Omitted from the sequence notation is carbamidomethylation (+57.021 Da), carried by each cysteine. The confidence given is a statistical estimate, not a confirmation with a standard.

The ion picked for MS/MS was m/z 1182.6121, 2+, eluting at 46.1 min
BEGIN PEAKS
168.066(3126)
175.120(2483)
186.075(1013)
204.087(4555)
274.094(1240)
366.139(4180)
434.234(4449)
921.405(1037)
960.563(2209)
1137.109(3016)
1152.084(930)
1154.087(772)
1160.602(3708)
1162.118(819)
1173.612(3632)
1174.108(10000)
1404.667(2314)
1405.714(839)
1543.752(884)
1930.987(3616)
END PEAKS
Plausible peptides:
  LKYGQTIRPICLPCTEGTTR [60%]
Marked peaks: {"parent-NH3++": 1174.108, "y4": 434.234, "parent-H2O++": 1173.612, "b16": 1930.987, "y1": 175.120, "y12": 1404.667, "b8": 960.563, "y8": 921.405, "y13-NH3": 1543.752}

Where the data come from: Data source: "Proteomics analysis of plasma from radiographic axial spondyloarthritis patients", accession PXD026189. The biological source of the sample is Homo sapiens. Sample conditions: material: depleted plasma; treatment: adalimumab; clinical group: axial spondyloarthritis, responder. Protein cleavage by trypsin. Acquisition instrument: Q Exactive HF.